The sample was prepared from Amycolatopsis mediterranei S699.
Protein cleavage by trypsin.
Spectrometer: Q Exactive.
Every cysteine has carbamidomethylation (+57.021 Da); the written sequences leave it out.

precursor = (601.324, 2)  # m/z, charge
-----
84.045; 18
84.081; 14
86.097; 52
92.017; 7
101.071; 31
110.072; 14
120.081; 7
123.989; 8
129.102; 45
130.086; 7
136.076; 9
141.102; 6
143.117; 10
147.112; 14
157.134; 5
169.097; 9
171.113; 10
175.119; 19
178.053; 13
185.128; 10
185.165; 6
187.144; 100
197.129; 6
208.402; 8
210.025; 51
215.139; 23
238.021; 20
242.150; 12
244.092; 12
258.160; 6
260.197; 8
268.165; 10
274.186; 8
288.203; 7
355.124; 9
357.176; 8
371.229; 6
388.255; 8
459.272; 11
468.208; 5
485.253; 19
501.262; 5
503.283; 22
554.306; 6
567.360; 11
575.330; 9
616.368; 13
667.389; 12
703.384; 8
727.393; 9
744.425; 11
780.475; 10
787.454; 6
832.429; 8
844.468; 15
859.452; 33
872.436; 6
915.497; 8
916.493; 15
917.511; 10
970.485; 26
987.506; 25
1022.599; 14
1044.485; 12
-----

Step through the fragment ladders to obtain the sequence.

The neutral mass is 1200.633 Da for the 2+ precursor at m/z 601.324.

We read the y series from the C-terminus, starting from water plus a proton (19.018):
y1 147.112: +128.094 = K
y2 260.197: +113.085 = L/I
y3 388.255: +128.058 = Q
y4 503.283: +115.028 = D
y5 616.368: +113.085 = L/I
y6 744.425: +128.057 = Q
y7 859.452: +115.027 = D
y8 987.506: +128.054 = Q
Between the last y ion and the whole peptide (MH+): 214.13 = a gap, perhaps L/I + T

Sequence with mass gaps: {214.13}QDQLDQLK. Leu and Ile weigh the same, so both are written L.

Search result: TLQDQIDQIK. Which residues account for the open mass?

Gap 214.13 -> TL (214.132)
The whole peptide comes to 1200.635 Da, against 1200.633 measured.

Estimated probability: 99%
Marked peaks:
147.112: y1
260.197: y2
388.255: y3
503.283: y4
616.368: y5
744.425: y6
859.452: y7
987.506: y8
215.139: b2
129.102: y1-H2O
130.086: y1-NH3
371.229: y3-NH3
727.393: y6-NH3
970.485: y8-NH3
485.253: y8-H2O++
197.129: b2-H2O
187.144: a2
242.150: LQ internal
244.092: QD internal
357.176: LQD internal
84.045: imm(Q-NH3)
84.081: imm(K-NH3)
86.097: imm(L/I)
101.071: imm(Q)